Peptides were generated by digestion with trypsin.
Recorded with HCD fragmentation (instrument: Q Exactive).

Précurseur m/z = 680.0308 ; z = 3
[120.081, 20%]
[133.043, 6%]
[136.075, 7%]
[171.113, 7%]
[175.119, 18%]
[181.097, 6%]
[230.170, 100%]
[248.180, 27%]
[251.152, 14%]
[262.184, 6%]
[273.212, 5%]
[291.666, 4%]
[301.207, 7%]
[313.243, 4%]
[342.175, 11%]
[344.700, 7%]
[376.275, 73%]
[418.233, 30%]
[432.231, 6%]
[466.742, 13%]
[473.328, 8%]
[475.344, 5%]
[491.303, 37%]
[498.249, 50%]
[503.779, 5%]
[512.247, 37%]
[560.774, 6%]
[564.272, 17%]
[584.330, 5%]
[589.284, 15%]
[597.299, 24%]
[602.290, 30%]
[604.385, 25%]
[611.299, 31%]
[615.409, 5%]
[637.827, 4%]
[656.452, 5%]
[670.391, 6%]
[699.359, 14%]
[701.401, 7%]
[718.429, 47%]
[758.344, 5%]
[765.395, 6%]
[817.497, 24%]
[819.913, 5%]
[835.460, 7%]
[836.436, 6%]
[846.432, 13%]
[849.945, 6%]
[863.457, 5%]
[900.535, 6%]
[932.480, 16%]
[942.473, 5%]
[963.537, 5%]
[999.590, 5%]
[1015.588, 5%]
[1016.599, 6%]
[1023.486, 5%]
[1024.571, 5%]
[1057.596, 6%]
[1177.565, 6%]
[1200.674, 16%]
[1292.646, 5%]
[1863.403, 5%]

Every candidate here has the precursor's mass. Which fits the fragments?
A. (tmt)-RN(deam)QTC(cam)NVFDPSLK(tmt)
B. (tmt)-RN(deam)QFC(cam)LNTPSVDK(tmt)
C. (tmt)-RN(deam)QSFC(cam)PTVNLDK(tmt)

(tmt)-RN(deam)QSFC(cam)PTVNLDK(tmt), choice C.

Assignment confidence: probable
Identified fragments: y1 = 376.275; y2 = 491.303; y3 = 604.385; y4 = 718.429; y5 = 817.497; y7 = 1015.588; b2 2+ = 251.152; b5 = 863.457; b5 2+ = 432.231; b6 = 1023.486; b6 2+ = 512.247; b7 2+ = 560.774; b8 2+ = 611.299; y4-NH3 = 701.401; y6-H2O = 900.535; b4-NH3 = 699.359; b5-NH3 = 846.432; b8-H2O 2+ = 602.290; b11-H2O 2+ = 765.395; a5 = 835.460; immonium F = 120.081; immonium C(cam) = 133.043; cleaved tag = 230.170; y7 13C = 1016.599